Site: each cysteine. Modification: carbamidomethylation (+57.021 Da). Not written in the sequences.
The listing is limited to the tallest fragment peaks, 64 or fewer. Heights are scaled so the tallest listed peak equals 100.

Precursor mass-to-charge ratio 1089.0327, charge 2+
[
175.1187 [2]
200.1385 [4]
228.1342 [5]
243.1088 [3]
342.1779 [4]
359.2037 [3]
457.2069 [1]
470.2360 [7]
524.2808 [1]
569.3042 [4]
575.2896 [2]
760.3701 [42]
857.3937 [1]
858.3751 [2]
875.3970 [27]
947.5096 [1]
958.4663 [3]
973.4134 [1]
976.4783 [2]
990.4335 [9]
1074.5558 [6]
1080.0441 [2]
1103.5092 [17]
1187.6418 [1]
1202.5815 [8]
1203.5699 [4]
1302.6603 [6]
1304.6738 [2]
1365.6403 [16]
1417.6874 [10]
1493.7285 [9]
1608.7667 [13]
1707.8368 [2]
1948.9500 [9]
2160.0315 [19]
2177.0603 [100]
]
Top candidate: NLNQVDKYVLDN[Deamidated]GQGGTGQR [0.99]
Calculated monoisotopic mass: 2176.0509 Da
Precursor mass error: -0.0 ppm
Intensity explained: 87%
Bonds covered: 13 of 19
Protein match: Multifunctional fusion protein (trpCF, A0A7H8UGB3)
Position in protein: 369-388
Residues whose order the peaks leave open: N1-L2, G13-Q14, G15-Q19
Peaks accounted for: 175.1187 y1 +R, 575.2896 y6, 760.3701 y8 +GQ, 875.3970 y9 +N[Deamidated], 990.4335 y10 +D, 1103.5092 y11 +L, 1202.5815 y12 +V, 1365.6403 y13 +Y, 1493.7285 y14 +K, 1608.7667 y15 +D, 1707.8368 y16 +V, 228.1342 b2 +NL, 342.1779 b3 +N, 470.2360 b4 +Q, 569.3042 b5 +V, 1074.5558 b9, 1187.6418 b10 +L, 1302.6603 b11 +D, 1417.6874 b12 +N[Deamidated], 857.3937 y9-H2O, 858.3751 y9-NH3, 958.4663 b8-NH3, 200.1385 a2, 2177.0603 parent, 243.1088 int. NQ, 457.2069 int. NQVD

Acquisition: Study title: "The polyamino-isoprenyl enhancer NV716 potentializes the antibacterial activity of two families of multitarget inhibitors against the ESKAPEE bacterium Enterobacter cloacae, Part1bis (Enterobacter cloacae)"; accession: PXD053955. Material from Enterobacter cloacae was analysed. Sample conditions: strain: ATCC 23355; material: cell lysate; extract: streptavidin enrichment of click-labelled proteins. enzyme=trypsin. Acquisition was done on Q Exactive Plus. Fragment peaks have been charge-reduced to 1+ wherever their charge could be determined.